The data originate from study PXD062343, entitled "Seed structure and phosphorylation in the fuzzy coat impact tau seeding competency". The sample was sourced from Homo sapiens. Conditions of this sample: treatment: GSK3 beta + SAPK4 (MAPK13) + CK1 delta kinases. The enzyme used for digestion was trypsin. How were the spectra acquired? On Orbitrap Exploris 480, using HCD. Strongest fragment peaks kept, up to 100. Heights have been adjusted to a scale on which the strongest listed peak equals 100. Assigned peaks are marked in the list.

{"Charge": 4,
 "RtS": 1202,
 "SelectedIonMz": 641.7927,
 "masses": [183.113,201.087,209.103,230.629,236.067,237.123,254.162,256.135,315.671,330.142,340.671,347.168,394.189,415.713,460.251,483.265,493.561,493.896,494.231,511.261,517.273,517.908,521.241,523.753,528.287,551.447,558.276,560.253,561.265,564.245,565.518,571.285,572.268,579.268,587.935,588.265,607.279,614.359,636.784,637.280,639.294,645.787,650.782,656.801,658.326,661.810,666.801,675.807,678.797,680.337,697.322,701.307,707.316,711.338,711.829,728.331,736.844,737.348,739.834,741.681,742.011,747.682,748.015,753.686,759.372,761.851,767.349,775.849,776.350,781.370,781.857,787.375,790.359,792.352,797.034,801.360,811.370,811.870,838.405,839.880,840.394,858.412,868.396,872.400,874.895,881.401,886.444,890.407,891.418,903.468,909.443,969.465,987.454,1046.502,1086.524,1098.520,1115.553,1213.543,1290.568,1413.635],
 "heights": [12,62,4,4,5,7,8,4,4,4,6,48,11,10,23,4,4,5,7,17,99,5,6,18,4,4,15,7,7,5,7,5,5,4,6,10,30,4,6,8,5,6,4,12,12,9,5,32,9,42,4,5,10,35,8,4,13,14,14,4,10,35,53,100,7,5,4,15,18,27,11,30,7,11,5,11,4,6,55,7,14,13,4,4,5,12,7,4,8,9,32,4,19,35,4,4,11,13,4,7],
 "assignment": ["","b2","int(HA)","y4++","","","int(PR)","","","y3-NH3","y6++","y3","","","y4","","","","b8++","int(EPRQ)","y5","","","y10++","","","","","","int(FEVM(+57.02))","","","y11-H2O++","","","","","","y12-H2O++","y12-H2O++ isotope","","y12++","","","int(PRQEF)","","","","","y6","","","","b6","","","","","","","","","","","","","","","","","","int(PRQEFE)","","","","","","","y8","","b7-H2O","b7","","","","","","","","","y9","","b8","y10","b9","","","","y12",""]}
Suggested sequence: AEPRQEFEVM(+57.02)EDHAGTYGLGDR (likely) or AEPRQEFEVMED(+57.02)HAGTYGLGDR (long shot) or AEPRQEFEVME(+57.02)DHAGTYGLGDR (long shot)
Localization is not certain.
From protein: Microtubule-associated protein tau (MAPT, P10636)
Species: Homo sapiens